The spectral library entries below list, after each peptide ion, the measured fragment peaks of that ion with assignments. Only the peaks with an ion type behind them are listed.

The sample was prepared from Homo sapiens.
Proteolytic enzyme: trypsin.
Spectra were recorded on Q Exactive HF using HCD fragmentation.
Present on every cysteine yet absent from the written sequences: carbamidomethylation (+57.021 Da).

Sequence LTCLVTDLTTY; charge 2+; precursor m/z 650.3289
133.043	14	C(cam) immonium
136.076	100	Y immonium
173.128	8	internal-VT-CO
175.107	6	internal-TT-CO
182.081	73	y1
185.092	13	internal-TT-H2O
187.144	22	a2
197.129	6	b2-H2O
201.123	16	internal-VT
203.102	25	internal-TT
215.139	26	b2
246.126	9	internal-CL-CO
265.117	8	y2-H2O
274.121	20	internal-CL
283.128	61	y2
330.166	5	internal-TDL
357.160	27	b3-H2O
375.168	37	b3
384.178	7	y3
460.256	5	a4
474.236	6	internal-TCLV
488.252	25	b4
587.317	15	b5
803.393	22	b7
916.469	6	b8
Conf.: secure

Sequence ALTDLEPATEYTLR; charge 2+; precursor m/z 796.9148
136.076	3	Y immonium
157.134	9	a2
185.128	13	b2
201.123	7	internal-DL-CO
215.139	6	internal-LT
217.082	5	internal-TD
229.118	3	internal-DL
243.133	3	internal-LE
286.175	3	b3
330.166	11	internal-LTD
383.192	4	b4-H2O
401.201	10	b4
459.207	5	internal-TDLE
475.751	5	y8 2+
486.294	3	a5
514.287	7	b5
552.311	7	y4
625.316	8	b6-H2O
643.332	4	b6
681.364	6	y5
782.399	3	y6
787.902	5	precursor-H2O 2+
950.493	100	y8
1079.535	27	y9
1192.617	3	y10
1307.651	9	y11
1408.690	5	y12
Conf.: secure

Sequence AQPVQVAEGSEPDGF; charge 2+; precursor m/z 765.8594
120.081	29	F immonium
166.086	13	y1
200.102	25	b2
223.107	11	y2
270.108	14	internal-PDG
325.186	37	internal-QPV
396.223	6	b4
417.174	21	y4-H2O
424.255	16	internal-PVQV
435.186	100	y4
495.290	11	internal-PVQVA
623.352	18	b6
694.388	6	b7
708.285	7	y7
880.449	6	b9
908.364	7	y9
Conf.: secure

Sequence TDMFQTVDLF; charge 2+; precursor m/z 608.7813
86.097	85	L/I immonium
101.071	4	Q immonium
104.053	19	M immonium
120.081	88	F immonium
166.086	100	y1
173.128	6	internal-TV-CO
183.113	4	internal-TV-H2O
189.087	4	a2
201.123	41	internal-TV
212.103	4	internal-QT-H2O
215.103	6	internal-VD
217.082	17	b2
229.118	27	internal-DL
230.115	5	internal-QT
276.134	12	internal-FQ
279.170	20	y2
316.149	18	internal-TVD
348.122	20	b3
359.171	5	internal-FQT-H2O
377.179	3	internal-FQT
407.175	6	internal-MFQ
429.236	4	internal-TVDL
444.208	11	internal-QTVD
467.195	6	a4
495.190	9	b4
605.236	4	b5-H2O
623.248	10	b5
706.286	9	b6-H2O
724.297	9	b6
805.354	5	b7-H2O
920.377	5	b8-H2O
938.394	7	b8
Conf.: secure

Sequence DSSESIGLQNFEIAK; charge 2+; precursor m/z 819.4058
129.102	4	y1-H2O
147.112	10	y1
175.071	4	a2
199.071	8	internal-SE-H2O
200.139	3	y2-H2O
201.123	5	y2-NH3
203.066	9	b2
217.082	8	internal-SE
218.150	18	y2
262.116	3	internal-NF
272.087	16	b3-H2O
286.104	12	internal-SSE-H2O
290.098	3	b3
304.114	5	internal-SSE
331.233	9	y3
401.129	16	b4-H2O
419.140	5	b4
460.272	12	y4
488.162	13	b5-H2O
506.171	10	b5
601.243	8	b6-H2O
607.342	3	y5
676.276	4	b7
721.391	20	y6
832.413	4	y7-NH3
849.445	23	y7
962.527	13	y8
1019.551	100	y9
1132.636	25	y10
1219.672	24	y11
1403.616	3	b13-NH3
Conf.: secure